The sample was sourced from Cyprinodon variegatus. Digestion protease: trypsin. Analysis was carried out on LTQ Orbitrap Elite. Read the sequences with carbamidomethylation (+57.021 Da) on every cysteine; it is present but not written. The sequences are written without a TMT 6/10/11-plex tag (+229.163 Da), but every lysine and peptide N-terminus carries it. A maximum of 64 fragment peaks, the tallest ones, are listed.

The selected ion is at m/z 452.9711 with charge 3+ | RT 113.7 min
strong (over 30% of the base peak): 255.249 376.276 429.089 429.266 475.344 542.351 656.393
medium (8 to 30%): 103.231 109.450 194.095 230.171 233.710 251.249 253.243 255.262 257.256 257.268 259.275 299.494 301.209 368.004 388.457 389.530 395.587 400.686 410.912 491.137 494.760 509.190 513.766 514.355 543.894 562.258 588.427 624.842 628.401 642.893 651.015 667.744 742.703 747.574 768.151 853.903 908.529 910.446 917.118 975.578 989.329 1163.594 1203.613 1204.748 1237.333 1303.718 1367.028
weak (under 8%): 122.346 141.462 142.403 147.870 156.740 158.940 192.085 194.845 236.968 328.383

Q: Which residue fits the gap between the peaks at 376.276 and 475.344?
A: Gap: 99.068 | Match: valine (V) | Residue mass: 99.068

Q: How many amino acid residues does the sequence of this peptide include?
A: 8 amino acid residues.

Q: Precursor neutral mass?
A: 1355.891 Da, which is the difference m/z − 1.00728 multiplied by 3.

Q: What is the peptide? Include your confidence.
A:
1. AQLNIIVK (0.99)

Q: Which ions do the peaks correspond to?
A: 376.28 is y1 | 475.34 is y2 | 588.43 is y3 | 301.21 is b1 | 429.27 is b2 | 542.35 is b3 | 656.39 is b4 | 514.36 is a3 | 628.40 is a4 | 230.17 is intact tag

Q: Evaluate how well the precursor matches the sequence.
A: The mass error is +0.6 ppm, as the calculated m/z is 452.9708.

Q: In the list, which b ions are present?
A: b1, b2, b3 and b4.